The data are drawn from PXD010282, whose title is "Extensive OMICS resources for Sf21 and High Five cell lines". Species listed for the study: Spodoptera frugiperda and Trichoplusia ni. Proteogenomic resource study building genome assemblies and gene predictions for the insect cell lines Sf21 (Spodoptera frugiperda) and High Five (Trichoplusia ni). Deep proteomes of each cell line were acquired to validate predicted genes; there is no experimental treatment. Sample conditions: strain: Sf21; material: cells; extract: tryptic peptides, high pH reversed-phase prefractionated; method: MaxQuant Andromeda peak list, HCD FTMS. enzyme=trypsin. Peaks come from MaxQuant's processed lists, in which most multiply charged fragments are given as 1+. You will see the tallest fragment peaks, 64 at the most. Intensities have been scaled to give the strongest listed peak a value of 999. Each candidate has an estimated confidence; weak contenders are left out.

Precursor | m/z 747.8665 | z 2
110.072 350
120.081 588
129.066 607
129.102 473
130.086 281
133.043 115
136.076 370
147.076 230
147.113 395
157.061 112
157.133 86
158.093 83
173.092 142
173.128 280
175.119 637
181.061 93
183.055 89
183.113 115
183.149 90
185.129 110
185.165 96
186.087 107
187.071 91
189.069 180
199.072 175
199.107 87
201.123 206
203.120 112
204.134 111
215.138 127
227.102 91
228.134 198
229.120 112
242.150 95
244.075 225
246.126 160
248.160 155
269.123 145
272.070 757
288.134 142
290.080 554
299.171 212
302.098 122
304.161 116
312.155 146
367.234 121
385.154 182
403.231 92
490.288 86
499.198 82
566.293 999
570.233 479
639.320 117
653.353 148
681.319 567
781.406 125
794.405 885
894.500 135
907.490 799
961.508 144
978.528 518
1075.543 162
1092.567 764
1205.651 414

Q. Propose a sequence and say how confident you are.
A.
  EC[Carbamidomethyl]LNALLDYVER, 0.99

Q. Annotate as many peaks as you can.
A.
- 566.29: y4+
- 794.41: y6+
- 907.49: y7+
- 1092.57: y9+
- 272.07: b2-H2O+
- 175.12: y1+
- 681.32: y5+
- 290.08: b2+
- 978.53: y8+
- 570.23: b5-H2O+
- 1205.65: y10+
- 136.08: imm. Y
- 299.17: int LNA
- 201.12: int LD-CO
- 228.13: int LN
- 385.15: b3-H2O+
- 1075.54: y9-NH3+
- 961.51: y8-NH3+
- 304.16: y2+
- 133.04: imm. C(cam)
- 229.12: int LD
- 185.13: int AL
- 186.09: int NA
- 403.23: y3+
- 157.13: int AL-CO
- 158.09: y1-NH3+
- 499.20: b4-H2O+

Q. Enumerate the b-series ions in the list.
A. b2.

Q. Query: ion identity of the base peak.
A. The ion at m/z 566.293 is y4+, corresponding to the last 4 residues (YVER), charge 1+.

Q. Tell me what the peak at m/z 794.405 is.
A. It is y6+ at m/z 794.405: the last 6 residues (LDYVER), charge 1+.